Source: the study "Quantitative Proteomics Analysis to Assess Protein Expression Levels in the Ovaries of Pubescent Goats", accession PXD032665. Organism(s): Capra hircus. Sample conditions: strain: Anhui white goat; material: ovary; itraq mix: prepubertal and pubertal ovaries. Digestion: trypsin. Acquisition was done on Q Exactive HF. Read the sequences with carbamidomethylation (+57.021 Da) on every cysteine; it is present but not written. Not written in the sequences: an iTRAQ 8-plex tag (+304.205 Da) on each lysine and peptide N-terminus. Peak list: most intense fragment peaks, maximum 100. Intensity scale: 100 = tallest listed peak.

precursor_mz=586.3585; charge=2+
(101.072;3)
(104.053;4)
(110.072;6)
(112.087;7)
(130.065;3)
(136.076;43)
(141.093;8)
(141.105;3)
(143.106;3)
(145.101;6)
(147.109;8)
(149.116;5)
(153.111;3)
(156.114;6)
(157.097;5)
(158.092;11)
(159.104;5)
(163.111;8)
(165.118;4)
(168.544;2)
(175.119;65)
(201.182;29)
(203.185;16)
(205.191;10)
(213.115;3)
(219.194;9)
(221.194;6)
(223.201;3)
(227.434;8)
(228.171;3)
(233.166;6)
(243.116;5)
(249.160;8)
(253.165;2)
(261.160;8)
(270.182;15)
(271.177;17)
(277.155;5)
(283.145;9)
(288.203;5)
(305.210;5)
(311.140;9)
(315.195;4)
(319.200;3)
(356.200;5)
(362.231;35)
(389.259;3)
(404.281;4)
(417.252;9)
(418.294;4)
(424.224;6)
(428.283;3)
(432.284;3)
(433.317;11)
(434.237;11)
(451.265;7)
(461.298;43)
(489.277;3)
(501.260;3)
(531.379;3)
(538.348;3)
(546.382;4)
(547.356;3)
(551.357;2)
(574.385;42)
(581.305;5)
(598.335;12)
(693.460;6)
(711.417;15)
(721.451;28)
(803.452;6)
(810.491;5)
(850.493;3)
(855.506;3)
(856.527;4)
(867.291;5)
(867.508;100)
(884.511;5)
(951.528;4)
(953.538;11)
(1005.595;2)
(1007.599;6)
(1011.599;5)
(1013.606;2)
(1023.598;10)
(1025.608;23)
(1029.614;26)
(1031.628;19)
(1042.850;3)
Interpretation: GVIFYLR
Posterior probability: 99%
Mass error: -3.7 ppm | Explained intensity: 42% | Cleavages seen: 6 of 6 | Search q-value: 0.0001 | Stretches of unproven order: none
Peak identities: 112.087 -> imm. R-NH3, 136.076 -> imm. Y, 158.092 -> y1-NH3, 175.119 -> y1, 271.177 -> y2-NH3, 288.203 -> y2, 305.210 -> cleaved tag, 362.231 -> b1, 424.224 -> internal IFY, 434.237 -> y3-NH3, 451.265 -> y3, 461.298 -> b2, 546.382 -> a3, 574.385 -> b3, 581.305 -> y4-NH3, 598.335 -> y4, 693.460 -> a4, 711.417 -> y5, 721.451 -> b4, 810.491 -> y6, 856.527 -> a5, 884.511 -> b5